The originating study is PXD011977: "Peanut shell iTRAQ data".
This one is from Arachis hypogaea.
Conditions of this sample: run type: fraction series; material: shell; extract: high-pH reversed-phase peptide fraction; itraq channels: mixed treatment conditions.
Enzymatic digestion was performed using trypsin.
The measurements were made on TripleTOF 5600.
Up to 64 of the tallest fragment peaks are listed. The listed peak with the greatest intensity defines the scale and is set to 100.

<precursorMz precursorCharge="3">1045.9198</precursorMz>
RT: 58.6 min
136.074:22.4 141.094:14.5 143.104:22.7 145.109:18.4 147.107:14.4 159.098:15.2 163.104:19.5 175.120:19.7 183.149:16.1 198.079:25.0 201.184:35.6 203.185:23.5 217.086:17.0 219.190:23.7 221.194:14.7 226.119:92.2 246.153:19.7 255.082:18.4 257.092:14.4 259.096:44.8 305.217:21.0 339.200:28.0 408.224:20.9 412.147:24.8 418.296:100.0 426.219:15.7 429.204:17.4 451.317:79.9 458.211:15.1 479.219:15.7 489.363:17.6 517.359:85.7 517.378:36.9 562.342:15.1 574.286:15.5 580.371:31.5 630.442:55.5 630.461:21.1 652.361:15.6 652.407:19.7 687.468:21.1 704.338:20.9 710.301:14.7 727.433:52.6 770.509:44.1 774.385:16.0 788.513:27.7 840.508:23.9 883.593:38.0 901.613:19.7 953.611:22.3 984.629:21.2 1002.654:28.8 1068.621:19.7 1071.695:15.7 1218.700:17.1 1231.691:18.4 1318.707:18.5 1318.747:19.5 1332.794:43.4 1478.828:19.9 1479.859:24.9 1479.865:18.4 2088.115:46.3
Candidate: [iTRAQ8plex]-LVIGTLTSENFPQISYDLIFEK[iTRAQ8plex]
Conf.: firm, 99%
PTMs: an iTRAQ 8-plex tag on the N-terminus and an iTRAQ 8-plex tag on K22 | Formula: C132[13C]14H231N31[15N]2O42 | Monoisotopic mass: 3134.7365 Da | Precursor error: +0.3 ppm | Cleavages seen: 17 of 21 | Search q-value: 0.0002 | Source protein: C2H2-type domain-containing protein (Ahy_A06g027933, A0A445CQ48) | Residues: 53-74 | Organism: Arachis hypogaea | Stretches of unproven order: S8-E9, N10-F11, P12-I14
Labelled peaks:
451.317 y1
580.371 y2
727.433 y3
840.508 y4
953.611 y5
1068.621 y6
1231.691 y7
1318.707 y8
418.296 b1
517.359 b2
630.442 b3
687.468 b4
788.513 b5
901.613 b6
1002.654 b7
1218.700 b9
1479.859 b11
562.342 y2-H2O
770.509 b5-H2O
883.593 b6-H2O
984.629 b7-H2O
489.363 a2
226.119 int PQ
339.200 int PQI
136.074 imm. Y